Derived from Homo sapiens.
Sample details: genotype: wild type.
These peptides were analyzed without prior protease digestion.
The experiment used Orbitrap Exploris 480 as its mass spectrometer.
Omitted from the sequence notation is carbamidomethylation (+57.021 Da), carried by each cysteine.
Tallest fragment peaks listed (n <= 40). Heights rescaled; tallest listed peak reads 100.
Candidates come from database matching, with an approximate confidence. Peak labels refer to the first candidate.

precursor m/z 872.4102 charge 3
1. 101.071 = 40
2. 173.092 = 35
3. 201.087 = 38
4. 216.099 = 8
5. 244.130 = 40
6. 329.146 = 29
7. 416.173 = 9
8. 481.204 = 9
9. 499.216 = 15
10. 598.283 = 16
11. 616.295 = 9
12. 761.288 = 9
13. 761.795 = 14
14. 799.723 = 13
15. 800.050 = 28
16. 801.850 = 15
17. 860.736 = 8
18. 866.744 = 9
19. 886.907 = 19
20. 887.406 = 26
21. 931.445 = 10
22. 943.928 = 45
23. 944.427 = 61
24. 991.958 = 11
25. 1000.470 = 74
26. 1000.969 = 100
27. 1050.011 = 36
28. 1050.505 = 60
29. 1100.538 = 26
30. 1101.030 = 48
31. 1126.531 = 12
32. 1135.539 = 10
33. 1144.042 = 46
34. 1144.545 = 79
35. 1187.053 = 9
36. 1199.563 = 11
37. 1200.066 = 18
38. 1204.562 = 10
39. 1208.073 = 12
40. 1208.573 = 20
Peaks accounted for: {"y_2": 244.130, "y_8": 931.445, "y_10": 1204.562, "y_13²⁺": 801.850, "y_15²⁺": 886.907, "y_16²⁺": 943.928, "y_17²⁺": 1000.470, "y_18²⁺": 1050.011, "y_20²⁺": 1144.042, "y_21²⁺": 1208.073, "b_2": 201.087, "b_3": 329.146, "b_6": 616.295, "y_17-NH3²⁺": 991.958, "y_20-NH3²⁺": 1135.539, "y_21-NH3²⁺": 1199.563, "b_5-H2O": 499.216, "b_6-H2O": 598.283, "a_2": 173.092, "p-NH3³⁺": 866.744, "int QS": 216.099, "immonium Q": 101.071, "y_15²⁺ iso1": 887.406, "y_16²⁺ iso1": 944.427, "y_17²⁺ iso1": 1000.969, "y_18²⁺ iso1": 1050.505, "y_20²⁺ iso1": 1144.545, "y_21-NH3²⁺ iso1": 1200.066, "y_21²⁺ iso1": 1208.573}
Candidates:
1. AEQSTVINGITCHCINGRLSCPQ: secure
Mods: only the fixed ones
Explained intensity: 83%
Measured neutral mass: 2614.209 Da
Residues the ladder does not order: A1-E2, S4-T5, G9-I10, T11-H13, C14-I15, N16-C21, P22-Q23